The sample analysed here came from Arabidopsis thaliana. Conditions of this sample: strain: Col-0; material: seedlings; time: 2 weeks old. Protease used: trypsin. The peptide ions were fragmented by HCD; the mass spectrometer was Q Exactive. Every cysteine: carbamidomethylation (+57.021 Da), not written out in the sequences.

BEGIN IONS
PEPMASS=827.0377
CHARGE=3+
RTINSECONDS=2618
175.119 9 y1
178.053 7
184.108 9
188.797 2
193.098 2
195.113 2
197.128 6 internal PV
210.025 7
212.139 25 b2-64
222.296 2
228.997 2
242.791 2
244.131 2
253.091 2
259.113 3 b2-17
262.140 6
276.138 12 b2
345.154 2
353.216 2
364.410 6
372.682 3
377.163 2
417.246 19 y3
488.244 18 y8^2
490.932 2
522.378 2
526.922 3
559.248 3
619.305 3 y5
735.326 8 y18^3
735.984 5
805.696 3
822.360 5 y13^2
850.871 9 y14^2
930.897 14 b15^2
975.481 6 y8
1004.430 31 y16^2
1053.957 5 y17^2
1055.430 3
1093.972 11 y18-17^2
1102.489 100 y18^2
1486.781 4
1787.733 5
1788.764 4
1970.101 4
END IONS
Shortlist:
#1 M[Oxidation]KPVFCGNFEYDARESDLER: 0.90
Mods: oxidation on M1
Formula: C106H159N29O36S2
Precursor mass error: -1.3 ppm
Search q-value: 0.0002
Precursor neutral mass: 2478.091 Da